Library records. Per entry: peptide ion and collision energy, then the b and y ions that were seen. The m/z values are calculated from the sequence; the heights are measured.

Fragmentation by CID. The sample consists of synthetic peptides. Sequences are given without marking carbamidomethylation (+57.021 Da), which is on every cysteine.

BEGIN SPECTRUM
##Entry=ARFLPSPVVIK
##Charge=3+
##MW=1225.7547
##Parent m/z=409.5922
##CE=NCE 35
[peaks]
147.113 = 0.088 "y(1)"
180.136 = 0.003 "y(3) 2+"
188.111 = 0.002 "b(3) 2+"
228.146 = 0.028 "b(2)"
229.670 = 0.005 "y(4) 2+"
244.653 = 0.060 "b(4) 2+"
260.197 = 0.040 "y(2)"
278.197 = 0.392 "y(5) 2+"
293.179 = 0.138 "b(5) 2+"
321.713 = 0.001 "y(6) 2+"
336.695 = 0.575 "b(6) 2+"
359.265 = 0.134 "y(3)"
370.239 = 0.416 "y(7) 2+"
375.214 = 0.187 "b(3)"
385.221 = 0.027 "b(7) 2+"
426.781 = 0.017 "y(8) 2+"
434.756 = 0.029 "b(8) 2+"
458.334 = 0.173 "y(4)"
484.290 = 0.023 "b(9) 2+"
488.298 = 1.000 "b(4)"
500.315 = 0.008 "y(9) 2+"
540.832 = 0.066 "b(10) 2+"
555.386 = 0.433 "y(5)"
578.366 = 0.001 "y(10) 2+"
585.351 = 0.006 "b(5)"
642.419 = 0.084 "y(6)"
672.383 = 0.156 "b(6)"
739.471 = 0.095 "y(7)"
852.555 = 0.001 "y(8)"
868.504 = 0.001 "b(8)"
967.572 = 0.001 "b(9)"
END SPECTRUM

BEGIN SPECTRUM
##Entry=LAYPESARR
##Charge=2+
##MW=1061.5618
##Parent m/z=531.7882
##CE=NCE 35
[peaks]
175.119 = 0.162 "y(1)"
185.128 = 0.075 "b(2)"
245.148 = 0.081 "y(4) 2+"
309.670 = 0.016 "y(5) 2+"
331.220 = 0.019 "y(2)"
348.192 = 0.067 "b(3)"
358.196 = 1.000 "y(6) 2+"
402.257 = 0.135 "y(3)"
439.728 = 0.873 "y(7) 2+"
444.732 = 0.014 "b(8) 2+"
445.245 = 0.012 "b(4)"
475.246 = 0.243 "y(8) 2+"
489.289 = 0.250 "y(4)"
574.287 = 0.048 "b(5)"
618.332 = 0.059 "y(5)"
661.319 = 0.008 "b(6)"
715.385 = 0.497 "y(6)"
732.356 = 0.007 "b(7)"
878.448 = 0.036 "y(7)"
888.457 = 0.279 "b(8)"
949.485 = 0.010 "y(8)"
END SPECTRUM

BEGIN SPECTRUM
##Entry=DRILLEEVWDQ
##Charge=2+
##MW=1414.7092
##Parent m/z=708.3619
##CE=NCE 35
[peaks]
262.103 = 0.180 "y(2)"
272.135 = 0.022 "b(2)"
306.197 = 0.001 "b(5) 2+"
385.219 = 0.029 "b(3)"
435.240 = 0.002 "b(7) 2+"
448.183 = 0.453 "y(3)"
484.774 = 0.013 "b(8) 2+"
498.303 = 0.152 "b(4)"
547.251 = 0.178 "y(4)"
577.814 = 0.042 "b(9) 2+"
611.388 = 0.311 "b(5)"
635.327 = 0.089 "b(10) 2+"
650.848 = 0.005 "y(10) 2+"
676.294 = 0.284 "y(5)"
740.430 = 0.418 "b(6)"
805.336 = 0.189 "y(6)"
869.473 = 0.305 "b(7)"
918.420 = 0.132 "y(7)"
968.541 = 1.000 "b(8)"
1031.504 = 0.041 "y(8)"
1144.589 = 0.030 "y(9)"
1154.620 = 0.519 "b(9)"
1269.647 = 0.287 "b(10)"
END SPECTRUM

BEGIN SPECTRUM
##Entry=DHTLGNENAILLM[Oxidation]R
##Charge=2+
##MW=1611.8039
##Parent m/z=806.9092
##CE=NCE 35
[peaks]
253.093 = 0.294 "b(2)"
322.154 = 0.072 "y(2)"
354.141 = 0.213 "b(3)"
384.170 = 0.002 "b(7) 2+"
435.238 = 0.188 "y(3)"
467.225 = 0.117 "b(4)"
476.710 = 0.002 "b(9) 2+"
488.268 = 0.006 "y(8) 2+"
524.246 = 0.093 "b(5)"
533.252 = 0.005 "b(10) 2+"
545.290 = 0.001 "y(9) 2+"
548.323 = 0.541 "y(4)"
573.800 = 0.010 "y(10) 2+"
589.794 = 0.002 "b(11) 2+"
630.342 = 0.006 "y(11) 2+"
638.289 = 0.108 "b(6)"
661.407 = 0.168 "y(5)"
680.866 = 0.104 "y(12) 2+"
719.853 = 0.009 "b(13) 2+"
732.444 = 0.146 "y(6)"
749.396 = 0.389 "y(13) 2+"
767.332 = 0.373 "b(7)"
846.487 = 0.263 "y(7)"
881.375 = 0.093 "b(8)"
952.412 = 0.127 "b(9)"
975.529 = 0.187 "y(8)"
1065.496 = 0.499 "b(10)"
1089.572 = 0.196 "y(9)"
1146.594 = 1.000 "y(10)"
1178.580 = 0.252 "b(11)"
1259.678 = 0.535 "y(11)"
1291.664 = 0.132 "b(12)"
1360.725 = 0.475 "y(12)"
1438.699 = 0.069 "b(13)"
1497.784 = 0.001 "y(13)"
END SPECTRUM

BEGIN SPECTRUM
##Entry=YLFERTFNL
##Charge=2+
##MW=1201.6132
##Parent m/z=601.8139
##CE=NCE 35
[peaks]
246.145 = 0.140 "y(2)"
277.155 = 0.313 "b(2)"
355.187 = 0.011 "b(5) 2+"
390.206 = 0.009 "y(6) 2+"
393.213 = 0.047 "y(3)"
405.711 = 0.005 "b(6) 2+"
424.223 = 0.060 "b(3)"
463.740 = 0.186 "y(7) 2+"
479.245 = 0.054 "b(7) 2+"
494.261 = 0.041 "y(4)"
520.282 = 0.045 "y(8) 2+"
536.267 = 0.417 "b(8) 2+"
553.266 = 0.068 "b(4)"
650.362 = 0.124 "y(5)"
709.367 = 0.073 "b(5)"
779.405 = 0.236 "y(6)"
810.414 = 0.082 "b(6)"
926.473 = 1.000 "y(7)"
957.483 = 0.355 "b(7)"
1039.557 = 0.031 "y(8)"
1071.526 = 0.037 "b(8)"
END SPECTRUM